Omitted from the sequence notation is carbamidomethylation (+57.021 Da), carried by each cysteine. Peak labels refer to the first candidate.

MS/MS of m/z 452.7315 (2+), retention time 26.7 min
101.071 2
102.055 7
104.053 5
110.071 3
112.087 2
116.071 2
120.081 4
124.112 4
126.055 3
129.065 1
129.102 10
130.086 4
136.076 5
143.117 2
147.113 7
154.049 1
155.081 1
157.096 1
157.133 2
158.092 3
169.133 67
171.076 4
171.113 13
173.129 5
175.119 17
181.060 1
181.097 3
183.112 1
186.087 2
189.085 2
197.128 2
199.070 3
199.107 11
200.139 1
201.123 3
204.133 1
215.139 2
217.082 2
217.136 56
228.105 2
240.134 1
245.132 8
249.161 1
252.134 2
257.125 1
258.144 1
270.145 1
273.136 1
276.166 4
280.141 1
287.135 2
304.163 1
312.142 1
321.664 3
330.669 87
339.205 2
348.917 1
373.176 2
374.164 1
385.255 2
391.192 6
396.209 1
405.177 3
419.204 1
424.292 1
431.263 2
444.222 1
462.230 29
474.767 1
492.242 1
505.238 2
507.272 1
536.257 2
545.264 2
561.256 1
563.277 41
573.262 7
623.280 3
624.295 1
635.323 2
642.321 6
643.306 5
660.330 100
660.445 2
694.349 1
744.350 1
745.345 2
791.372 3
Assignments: imm E 102.055, imm M 104.053, imm R-NH3 112.087, y1-NH3+ 158.092, int PT-CO 171.113, y1+ 175.119, int PT-H2O 181.097, int SE-CO 189.085, int SE-H2O 199.070, int PT 199.107, int SE 217.082, a2+ 217.136, b2+ 245.132, int PTA-H2O 252.134, int PTA 270.145, y5-H2O++ 273.136, y2-NH3+ 287.135, y2+ 304.163, y6-H2O++ 321.664, y6++ 330.669, y3-NH3+ 374.164, y3+ 391.192, p-NH3++ 444.222, y4+ 462.230, y5-H2O+ 545.264, y5+ 563.277, y6-H2O+ 642.321, y6-NH3+ 643.306, y6+ 660.330, y7+ 791.372
Suggested sequence: LMPTASER
Chance of being right: 99%
PTMs: none
Calculated mass: 903.4484 Da
Precursor error: +0.0 ppm
Explained intensity: 69%
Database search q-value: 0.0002
Measured neutral mass: 903.448 Da

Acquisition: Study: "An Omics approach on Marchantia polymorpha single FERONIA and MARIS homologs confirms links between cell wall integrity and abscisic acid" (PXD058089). The sample derives from Marchantia polymorpha. The sample: run type: fraction series; material: thallus with rhizoids; pooled conditions: Tak-1, Tak-2, Mpfer-1, Mpmri-1; extract: strong cation exchange fractionation; fraction: SCX fraction 7. Peptides were produced with trypsin as the protease. Instrument and fragmentation method: Q Exactive Plus, HCD.